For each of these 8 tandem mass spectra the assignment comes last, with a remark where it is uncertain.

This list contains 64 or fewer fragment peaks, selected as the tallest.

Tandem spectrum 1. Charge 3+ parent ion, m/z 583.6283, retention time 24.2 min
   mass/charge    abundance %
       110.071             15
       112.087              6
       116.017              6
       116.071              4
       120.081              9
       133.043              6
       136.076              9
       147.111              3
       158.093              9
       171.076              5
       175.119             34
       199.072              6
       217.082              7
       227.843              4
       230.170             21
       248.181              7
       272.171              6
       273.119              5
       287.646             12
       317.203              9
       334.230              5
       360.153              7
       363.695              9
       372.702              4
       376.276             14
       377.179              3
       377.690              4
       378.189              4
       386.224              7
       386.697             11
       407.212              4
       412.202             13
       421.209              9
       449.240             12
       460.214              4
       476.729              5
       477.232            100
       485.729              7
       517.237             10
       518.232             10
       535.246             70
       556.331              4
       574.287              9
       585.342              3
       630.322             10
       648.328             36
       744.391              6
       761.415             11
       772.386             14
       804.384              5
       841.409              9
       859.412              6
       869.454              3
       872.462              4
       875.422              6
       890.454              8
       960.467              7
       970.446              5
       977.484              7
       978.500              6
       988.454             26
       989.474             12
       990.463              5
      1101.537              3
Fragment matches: 112.087 is immonium R-NH3 | 133.043 is immonium C(cam) | 158.093 is y1-NH3+ | 175.119 is y1+ | 199.072 is int SE-H2O | 217.082 is int SE | 230.170 is cleaved tag | 273.119 is y2-NH3+ | 317.203 is b1+ | 360.153 is y3-NH3+ | 372.702 is y7-NH3++ | 377.179 is y3+ | 449.240 is a2+ | 460.214 is y4-H2O+ | 477.232 is b2+ | 517.237 is y5-H2O+ | 535.246 is y5+ | 574.287 is b3+ | 630.322 is y6-H2O+ | 648.328 is y6+ | 744.391 is y7-NH3+ | 761.415 is y7+ | 772.386 is b5+ | 841.409 is b6-H2O+ | 859.412 is b6+ | 890.454 is y8+ | 960.467 is y9-NH3+ | 970.446 is b7-H2O+ | 977.484 is y9+ | 988.454 is b7+ | 1101.537 is b8+
Peptide call: [+229.1629]-SC[+57.0215]PPTSELLGTSDR
Confidence: 0.99
Calculated monoisotopic mass: 1747.8614 Da
Explained intensity: 67%
From protein: Glutathione peroxidase 3 (GPX3, P22352)
Location: 155-168
Stretches of unproven order: P4-T5, G10-T11, S12-D13

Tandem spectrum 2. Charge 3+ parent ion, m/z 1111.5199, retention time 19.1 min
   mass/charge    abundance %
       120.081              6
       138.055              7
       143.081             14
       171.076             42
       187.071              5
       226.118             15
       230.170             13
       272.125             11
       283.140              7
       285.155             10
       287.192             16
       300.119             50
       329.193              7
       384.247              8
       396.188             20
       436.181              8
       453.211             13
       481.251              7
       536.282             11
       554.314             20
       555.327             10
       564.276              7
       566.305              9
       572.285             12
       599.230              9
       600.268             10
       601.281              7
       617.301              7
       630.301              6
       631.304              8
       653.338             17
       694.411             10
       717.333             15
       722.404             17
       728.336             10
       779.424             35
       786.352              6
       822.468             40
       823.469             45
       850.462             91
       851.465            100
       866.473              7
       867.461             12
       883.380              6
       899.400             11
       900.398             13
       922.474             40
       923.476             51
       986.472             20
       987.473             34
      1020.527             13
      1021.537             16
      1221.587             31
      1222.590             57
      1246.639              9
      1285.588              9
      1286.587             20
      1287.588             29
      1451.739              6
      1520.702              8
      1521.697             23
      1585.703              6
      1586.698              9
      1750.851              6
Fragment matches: 120.081 is immonium F | 226.118 is int GPA | 230.170 is cleaved tag | 283.140 is int GPQ | 287.192 is b1+ | 300.119 is int P[+15.9949]GE | 329.193 is y3+ | 384.247 is b2+ | 396.188 is int P[+15.9949]GPQ | 453.211 is int P[+15.9949]GPQG | 554.314 is b4+ | 566.305 is y6-CH4SO+ | 599.230 is int P[+15.9949]GEP[+15.9949]GE | 630.301 is y6+ | 653.338 is y7-CH4SO+ | 694.411 is a6+ | 717.333 is y7+ | 722.404 is b6+ | 779.424 is b7+ | 822.468 is a8+ | 850.462 is b8+ | 922.474 is y10-CH4SO+ | 986.472 is y10+ | 1020.527 is b10+ | 1021.537 is b10+ isotope | 1221.587 is y13-CH4SO+ | 1285.588 is y13+ | 1520.702 is y16-CH4SO+
Peptide call: [+229.1629]-GPP[+15.9949]GPAGAP[+15.9949]GPQGFQGNP[+15.9949]GEP[+15.9949]GEP[+15.9949]GVSGPM[+15.9949]GPR
Confidence: 0.30
Runners-up: [+229.1629]-GPP[+15.9949]GPAGAP[+15.9949]GPQGFQGNP[+15.9949]GEP[+15.9949]GEP[+15.9949]GVSGP[+15.9949]MGPR [0.05]

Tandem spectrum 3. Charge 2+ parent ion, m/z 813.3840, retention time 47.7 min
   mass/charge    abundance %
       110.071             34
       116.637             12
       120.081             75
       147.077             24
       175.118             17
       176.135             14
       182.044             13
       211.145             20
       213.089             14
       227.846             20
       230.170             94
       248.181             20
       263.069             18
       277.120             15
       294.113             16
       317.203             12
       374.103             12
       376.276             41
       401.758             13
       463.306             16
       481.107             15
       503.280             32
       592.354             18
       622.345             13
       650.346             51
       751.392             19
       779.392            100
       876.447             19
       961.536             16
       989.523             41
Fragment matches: 120.081 is immonium F | 147.077 is y1+ | 211.145 is int PL | 230.170 is cleaved tag | 263.069 is int DM[+15.9949] | 277.120 is int FE | 294.113 is y2+ | 317.203 is b1+ | 503.280 is b2+ | 622.345 is a3+ | 650.346 is b3+ | 751.392 is a4+ | 779.392 is b4+ | 876.447 is b5+ | 961.536 is a6+ | 989.523 is b6+
Peptide call: [+229.1629]-SWFEPLVEDM[+15.9949]Q
Confidence: 0.90
Calculated monoisotopic mass: 1624.7646 Da
Explained intensity: 68%
From protein: Apolipoprotein E (APOE, P02649)
Location: 281-291
Stretches of unproven order: V7-D9

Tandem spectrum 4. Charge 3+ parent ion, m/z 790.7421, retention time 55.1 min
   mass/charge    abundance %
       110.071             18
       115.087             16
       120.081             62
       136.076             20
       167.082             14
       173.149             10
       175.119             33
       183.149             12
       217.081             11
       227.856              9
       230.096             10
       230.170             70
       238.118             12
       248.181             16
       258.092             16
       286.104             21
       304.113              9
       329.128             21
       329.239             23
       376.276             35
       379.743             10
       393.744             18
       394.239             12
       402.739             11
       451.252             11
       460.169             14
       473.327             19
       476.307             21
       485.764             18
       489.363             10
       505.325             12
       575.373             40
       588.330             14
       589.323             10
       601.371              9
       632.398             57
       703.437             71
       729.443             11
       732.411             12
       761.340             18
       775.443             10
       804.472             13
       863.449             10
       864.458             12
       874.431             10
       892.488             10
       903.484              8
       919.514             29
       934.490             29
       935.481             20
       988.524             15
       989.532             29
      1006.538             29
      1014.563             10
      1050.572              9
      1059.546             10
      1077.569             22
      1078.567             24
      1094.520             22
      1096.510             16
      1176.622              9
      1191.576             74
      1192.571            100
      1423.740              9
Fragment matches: 120.081 is immonium F | 175.119 is y1+ | 217.081 is int TD | 230.096 is int PC[+57.0215]-CO | 230.170 is cleaved tag | 258.092 is int PC[+57.0215] | 286.104 is int TDS-H2O | 304.113 is int TDS | 329.128 is int PC[+57.0215]A | 329.239 is b1+ | 460.169 is int PC[+57.0215]AM | 476.307 is b2+ | 575.373 is b3+ | 601.371 is y5+ | 632.398 is b4+ | 703.437 is b5+ | 732.411 is y6+ | 804.472 is b6+ | 863.449 is y7+ | 864.458 is y7+ isotope | 919.514 is b7+ | 934.490 is y8+ | 988.524 is b8-H2O+ | 989.532 is b8-H2O+ isotope | 1006.538 is b8+ | 1059.546 is b9-H2O+ | 1077.569 is b9+ | 1078.567 is b9+ isotope | 1094.520 is y9+ | 1191.576 is y10+ | 1192.571 is y10+ isotope
Peptide call: [+229.1629]-VFVGATDSAVPC[+57.0215]AMMLELAR selected as M+3
Confidence: 0.99
Calculated monoisotopic mass: 2366.1999 Da
Explained intensity: 67%
From protein: Glutaminyl-peptide cyclotransferase (QPCT, Q16769)
Location: 153-172
Stretches of unproven order: L16-A19

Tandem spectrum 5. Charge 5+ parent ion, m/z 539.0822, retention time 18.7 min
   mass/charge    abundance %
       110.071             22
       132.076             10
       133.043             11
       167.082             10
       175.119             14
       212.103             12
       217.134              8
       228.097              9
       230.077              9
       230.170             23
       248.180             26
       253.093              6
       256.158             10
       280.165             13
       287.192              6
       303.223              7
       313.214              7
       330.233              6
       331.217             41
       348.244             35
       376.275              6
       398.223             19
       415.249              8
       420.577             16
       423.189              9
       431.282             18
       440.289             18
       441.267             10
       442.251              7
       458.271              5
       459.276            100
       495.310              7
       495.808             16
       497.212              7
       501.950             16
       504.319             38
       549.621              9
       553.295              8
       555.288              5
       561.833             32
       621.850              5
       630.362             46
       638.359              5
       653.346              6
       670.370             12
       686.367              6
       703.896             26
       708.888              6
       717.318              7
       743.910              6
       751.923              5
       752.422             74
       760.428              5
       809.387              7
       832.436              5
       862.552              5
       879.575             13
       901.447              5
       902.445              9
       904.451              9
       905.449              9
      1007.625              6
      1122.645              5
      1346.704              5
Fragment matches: nothing assigned
Peptide call: no reliable match

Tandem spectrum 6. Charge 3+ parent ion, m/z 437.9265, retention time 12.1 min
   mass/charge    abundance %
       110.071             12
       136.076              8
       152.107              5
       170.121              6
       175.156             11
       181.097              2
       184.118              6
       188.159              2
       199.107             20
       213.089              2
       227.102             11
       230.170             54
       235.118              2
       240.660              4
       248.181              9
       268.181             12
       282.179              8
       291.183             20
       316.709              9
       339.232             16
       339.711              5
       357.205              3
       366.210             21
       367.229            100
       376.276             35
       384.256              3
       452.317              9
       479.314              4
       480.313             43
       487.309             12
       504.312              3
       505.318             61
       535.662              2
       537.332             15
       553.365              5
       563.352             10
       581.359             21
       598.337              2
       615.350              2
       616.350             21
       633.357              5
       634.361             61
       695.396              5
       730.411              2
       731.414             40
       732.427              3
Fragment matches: 110.071 is immonium H | 181.097 is int TP-H2O | 184.118 is b1++ | 199.107 is int TP | 227.102 is int PE | 230.170 is cleaved tag | 240.660 is b2++ | 282.179 is b3-H2O++ | 291.183 is b3++ | 339.232 is a1+ | 339.711 is b4++ | 357.205 is y4-H2O++ | 366.210 is y4++ | 367.229 is b1+ | 376.276 is y1+ | 452.317 is a2+ | 480.313 is b2+ | 487.309 is y2-H2O+ | 505.318 is y2+ | 553.365 is a3+ | 563.352 is b3-H2O+ | 581.359 is b3+ | 616.350 is y3-H2O+ | 634.361 is y3+ | 731.414 is y4+
Peptide call: [+229.1629]-HLTPEEK[+229.1629]
Confidence: 0.99
Calculated monoisotopic mass: 1310.7600 Da
Explained intensity: 84%
Stretches of unproven order: none

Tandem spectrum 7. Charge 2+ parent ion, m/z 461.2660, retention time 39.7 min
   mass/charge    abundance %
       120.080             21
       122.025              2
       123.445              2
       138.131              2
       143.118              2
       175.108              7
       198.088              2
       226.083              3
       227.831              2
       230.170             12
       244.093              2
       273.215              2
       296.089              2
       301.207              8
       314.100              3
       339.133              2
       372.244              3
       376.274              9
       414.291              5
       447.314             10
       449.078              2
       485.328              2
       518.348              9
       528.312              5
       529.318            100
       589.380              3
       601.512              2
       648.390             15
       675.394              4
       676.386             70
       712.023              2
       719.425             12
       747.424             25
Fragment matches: 120.080 is immonium F | 175.108 is y2+ | 230.170 is cleaved tag | 273.215 is a1+ | 301.207 is b1+ | 414.291 is b2+ | 529.318 is b3+ | 648.390 is a4+ | 676.386 is b4+ | 719.425 is a5+ | 747.424 is b5+
Peptide call: [+229.1629]-ALDFAVG
Confidence: 0.95
Calculated monoisotopic mass: 920.5170 Da
Explained intensity: 79%
From protein: Cystatin-C (CST3, P01034)
Location: 52-58
Stretches of unproven order: V6-G7

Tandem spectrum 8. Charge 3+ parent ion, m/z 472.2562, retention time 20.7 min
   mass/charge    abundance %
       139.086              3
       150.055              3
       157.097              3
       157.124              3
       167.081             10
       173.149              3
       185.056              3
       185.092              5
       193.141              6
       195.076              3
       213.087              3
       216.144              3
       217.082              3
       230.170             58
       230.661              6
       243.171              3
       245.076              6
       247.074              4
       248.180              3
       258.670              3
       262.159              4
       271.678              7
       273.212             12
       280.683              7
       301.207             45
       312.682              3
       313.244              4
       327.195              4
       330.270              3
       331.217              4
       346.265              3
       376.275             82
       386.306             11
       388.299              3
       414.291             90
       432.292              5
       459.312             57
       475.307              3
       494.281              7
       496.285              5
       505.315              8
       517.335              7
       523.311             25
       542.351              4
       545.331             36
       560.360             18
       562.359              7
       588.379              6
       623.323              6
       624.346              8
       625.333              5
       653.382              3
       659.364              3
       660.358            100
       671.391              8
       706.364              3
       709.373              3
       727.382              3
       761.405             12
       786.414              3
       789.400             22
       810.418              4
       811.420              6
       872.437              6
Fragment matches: 217.082 is int DE-CO | 230.170 is cleaved tag | 245.076 is int DE | 247.074 is int MD | 262.159 is y2++ | 273.212 is a1+ | 280.683 is y3-CH4SO++ | 301.207 is b1+ | 312.682 is y3++ | 376.275 is y1+ | 414.291 is b2+ | 459.312 is y2-CH4SO+ | 517.335 is a3+ | 523.311 is y2+ | 545.331 is b3+ | 560.360 is y3-CH4SO+ | 660.358 is b4+ | 761.405 is a5+ | 789.400 is b5+ | 872.437 is b6-H2O+
Peptide call: [+229.1629]-ALMDETM[+15.9949]K[+229.1629] selected as M+2
Confidence: 0.99
Calculated monoisotopic mass: 1411.7457 Da
Explained intensity: 75%
From protein: Apolipoprotein E (APOE, P02649)
Location: 80-87
Stretches of unproven order: none

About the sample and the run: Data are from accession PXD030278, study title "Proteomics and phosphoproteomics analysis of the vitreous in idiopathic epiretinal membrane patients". Organism(s): Homo sapiens. Experimental condition: material: vitreous humor. For digestion, trypsin was used. Measured on Orbitrap Exploris 480 (HCD).